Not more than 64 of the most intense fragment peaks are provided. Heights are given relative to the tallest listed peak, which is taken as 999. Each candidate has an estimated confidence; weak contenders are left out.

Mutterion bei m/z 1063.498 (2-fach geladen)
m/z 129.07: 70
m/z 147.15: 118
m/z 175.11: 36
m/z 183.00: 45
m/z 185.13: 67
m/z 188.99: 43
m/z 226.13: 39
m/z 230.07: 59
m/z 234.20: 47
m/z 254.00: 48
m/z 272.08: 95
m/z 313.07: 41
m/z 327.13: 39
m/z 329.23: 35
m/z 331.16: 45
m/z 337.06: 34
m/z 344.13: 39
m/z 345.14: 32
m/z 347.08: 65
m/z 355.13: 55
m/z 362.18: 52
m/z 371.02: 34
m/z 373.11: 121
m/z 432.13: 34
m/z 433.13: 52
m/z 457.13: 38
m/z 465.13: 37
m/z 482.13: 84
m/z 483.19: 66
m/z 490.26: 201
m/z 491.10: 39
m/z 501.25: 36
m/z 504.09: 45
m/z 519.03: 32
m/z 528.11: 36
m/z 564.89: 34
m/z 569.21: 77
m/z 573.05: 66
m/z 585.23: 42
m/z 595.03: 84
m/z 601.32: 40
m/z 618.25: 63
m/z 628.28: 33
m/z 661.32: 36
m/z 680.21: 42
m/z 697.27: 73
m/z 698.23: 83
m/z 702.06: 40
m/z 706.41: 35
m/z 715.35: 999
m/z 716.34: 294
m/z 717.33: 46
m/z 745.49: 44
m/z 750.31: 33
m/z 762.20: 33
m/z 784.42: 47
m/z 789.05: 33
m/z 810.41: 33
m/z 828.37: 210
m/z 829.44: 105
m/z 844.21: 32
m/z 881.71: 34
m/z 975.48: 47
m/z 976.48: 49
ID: STTTQTEADESFLPQGAQSK [near certain, 99%]
Modified residues: none
Calculated monoisotopic mass: 2124.9811 Da
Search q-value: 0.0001
Protein: Protein FAM83D (Fam83d, Q9D7I8)
Organism: Mus musculus
Measured neutral mass: 2124.981 Da
Order taken from the database: S1-T2, T3-S11
Assigned peaks: 147.15 y1 +K, 234.20 y2 +S, 362.18 y3 +Q, 433.13 y4 +A, 490.26 y5 +G, 618.25 y6 +Q, 715.35 y7 +P, 828.37 y8 +L, 975.48 y9 +F, 188.99 b2 +ST, 129.07 y1-18, 344.13 y3-18, 601.32 y6-17, 698.23 y7-17, 810.41 y8-18, 272.08 b3-18, 373.11 b4-18, 501.25 b5-18, 491.10 y5+i, 716.34 y7+i, 829.44 y8+i

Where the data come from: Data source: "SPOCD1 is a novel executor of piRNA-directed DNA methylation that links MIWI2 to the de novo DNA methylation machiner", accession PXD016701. The sample analysed here came from Mus musculus. Experimental condition: material: foetal testis; time: embryonic day 16.5; genotype: Spocd1 HA-tagged (Spocd1HA/+); treatment: benzonase; extract: anti-HA immunoprecipitation. The protease here was trypsin. The spectra come from Orbitrap Fusion Lumos, and fragmentation was by HCD. MS2 resolution: low (0.5 m/z tolerance).